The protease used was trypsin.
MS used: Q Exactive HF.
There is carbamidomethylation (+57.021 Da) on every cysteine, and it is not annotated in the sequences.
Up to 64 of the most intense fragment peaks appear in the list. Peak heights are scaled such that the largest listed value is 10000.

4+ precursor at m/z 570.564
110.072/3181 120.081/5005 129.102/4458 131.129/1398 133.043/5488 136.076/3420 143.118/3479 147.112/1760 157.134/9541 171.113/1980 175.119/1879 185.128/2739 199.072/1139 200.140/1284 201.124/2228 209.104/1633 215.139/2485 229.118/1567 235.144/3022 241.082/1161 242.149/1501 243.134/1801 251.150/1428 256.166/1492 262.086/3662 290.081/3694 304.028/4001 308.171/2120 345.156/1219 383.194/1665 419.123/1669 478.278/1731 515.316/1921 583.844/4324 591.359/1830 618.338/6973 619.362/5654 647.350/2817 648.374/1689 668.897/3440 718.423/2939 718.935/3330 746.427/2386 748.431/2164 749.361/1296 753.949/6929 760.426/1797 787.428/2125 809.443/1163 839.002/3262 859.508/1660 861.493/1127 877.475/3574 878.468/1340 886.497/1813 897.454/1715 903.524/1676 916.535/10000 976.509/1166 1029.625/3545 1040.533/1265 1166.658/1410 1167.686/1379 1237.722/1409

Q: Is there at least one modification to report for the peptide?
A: None.

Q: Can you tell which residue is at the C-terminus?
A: R (arginine).

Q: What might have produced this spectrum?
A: ALCEEGIAVVAHIGLKPQFAR (99%)

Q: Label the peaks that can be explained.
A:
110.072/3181[H immonium] 120.081/5005[F immonium] 129.102/4458[unknown] 131.129/1398[unknown] 133.043/5488[C(cam) immonium] 136.076/3420[unknown] 143.118/3479[internal-GI-28] 147.112/1760[unknown] 157.134/9541[a2] 171.113/1980[internal-GI] 175.119/1879[y1] 185.128/2739[b2] 199.072/1139[unknown] 200.140/1284[unknown] 201.124/2228[unknown] 209.104/1633[internal-AH] 215.139/2485[unknown] 229.118/1567[unknown] 235.144/3022[unknown] 241.082/1161[unknown] 242.149/1501[internal-GIA] 243.134/1801[unknown] 251.150/1428[internal-HI] 256.166/1492[unknown] 262.086/3662[internal-CE-28] 290.081/3694[internal-CE] 304.028/4001[unknown] 308.171/2120[internal-VAH] 345.156/1219[b3] 383.194/1665[unknown] 419.123/1669[internal-CEE] 478.278/1731[unknown] 515.316/1921[y9^2] 583.844/4324[y10^2] 591.359/1830[unknown] 618.338/6973[y5] 619.362/5654[y11^2] 647.350/2817[unknown] 648.374/1689[unknown] 668.897/3440[y12^2] 718.423/2939[y13^2] 718.935/3330[unknown] 746.427/2386[y6] 748.431/2164[unknown] 749.361/1296[unknown] 753.949/6929[y14^2] 760.426/1797[unknown] 787.428/2125[unknown] 809.443/1163[unknown] 839.002/3262[y16^2] 859.508/1660[y7] 861.493/1127[unknown] 877.475/3574[unknown] 878.468/1340[unknown] 886.497/1813[unknown] 897.454/1715[unknown] 903.524/1676[y17^2] 916.535/10000[y8] 976.509/1166[unknown] 1029.625/3545[y9] 1040.533/1265[unknown] 1166.658/1410[unknown] 1167.686/1379[unknown] 1237.722/1409[y11]

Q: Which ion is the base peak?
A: m/z: 916.535 | Ion: y8 | Description: the last 8 residues (GLKPQFAR), charge 1+

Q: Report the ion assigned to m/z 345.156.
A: m/z 345.156, ion b3, the first 3 residues (ALC), charge 1+.